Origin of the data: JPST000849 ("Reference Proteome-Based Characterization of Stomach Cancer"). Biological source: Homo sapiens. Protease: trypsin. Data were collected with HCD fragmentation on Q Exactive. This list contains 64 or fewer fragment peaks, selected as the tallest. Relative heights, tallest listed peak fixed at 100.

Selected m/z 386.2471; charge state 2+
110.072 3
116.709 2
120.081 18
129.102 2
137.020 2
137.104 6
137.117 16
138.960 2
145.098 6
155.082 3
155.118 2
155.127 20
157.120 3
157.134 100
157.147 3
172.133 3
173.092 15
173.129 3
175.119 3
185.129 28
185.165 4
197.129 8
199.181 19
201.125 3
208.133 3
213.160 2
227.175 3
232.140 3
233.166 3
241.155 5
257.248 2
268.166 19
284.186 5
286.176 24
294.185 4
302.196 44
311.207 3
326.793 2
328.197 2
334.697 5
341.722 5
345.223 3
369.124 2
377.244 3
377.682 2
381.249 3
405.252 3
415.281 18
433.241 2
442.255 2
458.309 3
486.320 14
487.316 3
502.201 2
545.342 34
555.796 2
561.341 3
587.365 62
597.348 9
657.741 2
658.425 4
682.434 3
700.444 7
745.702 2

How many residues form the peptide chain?
Residue count: 7.

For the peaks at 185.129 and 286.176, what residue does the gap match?
Observed 101.047, residue mass 101.048, matched to threonine (T).

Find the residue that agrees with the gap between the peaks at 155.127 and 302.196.
It works out to 147.069, which fits phenylalanine (F) (residue mass 147.068).

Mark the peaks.
ion	m/z
y_1 +K(+8)	155.127
y_2 +F	302.196
y_3 +L	415.281
y_4 +A	486.320
y_5 +T	587.365
y_5++	294.185
y_6 +L	700.444
b_2 +AL	185.129
b_3 +T	286.176
y_1-H2O	137.117
y_2-H2O	284.186
y_6-H2O	682.434
y_6-H2O++	341.722
b_3-H2O	268.166
a_2	157.134
precursor-H2O++	377.244
internal TA-CO	145.098
internal TA-H2O	155.082
internal TA	173.092
immonium F	120.081

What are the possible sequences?
ALTALFK(+8)
Probability correct: 0.99
Not ruled out: none

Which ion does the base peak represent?
What appears at m/z 157.134 is a_2, namely the first 2 residues (AL), charge 1+, minus CO.